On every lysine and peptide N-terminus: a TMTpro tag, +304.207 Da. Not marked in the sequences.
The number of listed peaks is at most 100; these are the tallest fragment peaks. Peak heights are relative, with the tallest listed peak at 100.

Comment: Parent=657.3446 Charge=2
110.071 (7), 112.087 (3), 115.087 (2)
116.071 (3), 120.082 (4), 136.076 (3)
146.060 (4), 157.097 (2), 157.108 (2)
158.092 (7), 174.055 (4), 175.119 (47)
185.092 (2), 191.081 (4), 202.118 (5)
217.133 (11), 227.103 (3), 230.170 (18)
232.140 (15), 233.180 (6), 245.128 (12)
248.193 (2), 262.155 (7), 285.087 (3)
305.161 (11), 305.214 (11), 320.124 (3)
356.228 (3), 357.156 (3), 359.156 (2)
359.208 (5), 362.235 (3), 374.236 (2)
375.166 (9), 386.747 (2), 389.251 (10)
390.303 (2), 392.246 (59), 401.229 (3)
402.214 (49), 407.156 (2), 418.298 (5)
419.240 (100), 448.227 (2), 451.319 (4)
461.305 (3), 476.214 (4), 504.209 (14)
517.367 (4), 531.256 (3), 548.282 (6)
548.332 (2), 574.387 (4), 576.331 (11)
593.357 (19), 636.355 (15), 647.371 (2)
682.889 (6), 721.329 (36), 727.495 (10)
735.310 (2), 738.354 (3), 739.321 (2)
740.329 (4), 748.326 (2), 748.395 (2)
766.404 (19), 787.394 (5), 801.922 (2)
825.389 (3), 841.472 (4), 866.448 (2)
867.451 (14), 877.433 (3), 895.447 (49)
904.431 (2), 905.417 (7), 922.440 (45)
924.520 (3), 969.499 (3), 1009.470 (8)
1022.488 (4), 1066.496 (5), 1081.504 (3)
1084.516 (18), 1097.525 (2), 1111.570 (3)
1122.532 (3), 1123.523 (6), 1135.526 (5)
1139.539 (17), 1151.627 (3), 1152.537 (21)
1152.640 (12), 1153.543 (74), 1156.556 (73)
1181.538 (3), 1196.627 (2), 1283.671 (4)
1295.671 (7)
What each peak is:
ion	m/z
immonium R-NH3	112.09
immonium F	120.08
internal PS-CO	157.10
y1-H2O	157.11
y1-NH3	158.09
y1	175.12
internal PS	185.09
internal PF-CO	217.13
internal EP	227.10
internal PF	245.13
y2-NH3	305.16
whole tag	305.21
internal W(+3.99)E	320.12
internal PSW(+3.99)-H2O	357.16
internal PSW(+3.99)	375.17
b1	392.25
y3-H2O	401.23
y3-NH3	402.21
internal SW(+3.99)E	407.16
y3	419.24
a2	461.31
internal PSW(+3.99)E	504.21
y4-NH3	531.26
y4	548.28
a3	548.33
b3	576.33
y5-NH3	721.33
y5	738.35
internal PSW(+3.99)EPF	748.33
b4-H2O	748.40
b4	766.40
y6	825.39
a5	867.45
b5-H2O	877.43
b5	895.45
y7-H2O	904.43
y7-NH3	905.42
y7	922.44
Proposed peptide: SPSW(+3.99)EPFR
Confidence in the match: high
Not ruled out: nothing close
Formula: C54[13C]7H89N13[15N]2O17 | Precursor mass error: +0.8 ppm | Explained intensity: 54% | Backbone bonds with an ion: 6 of 7 | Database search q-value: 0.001 | Source protein: Heat shock protein beta-1 (Hspb1, P14602) | Residues: 13-20 | Measured neutral mass: 1312.675 Da

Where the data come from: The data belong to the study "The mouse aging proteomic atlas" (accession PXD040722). Biological source: Mus musculus. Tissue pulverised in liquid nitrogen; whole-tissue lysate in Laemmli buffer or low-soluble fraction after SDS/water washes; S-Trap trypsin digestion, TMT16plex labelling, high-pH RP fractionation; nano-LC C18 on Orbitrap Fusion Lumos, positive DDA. Digestion: trypsin. The spectra were recorded on Orbitrap Fusion Lumos.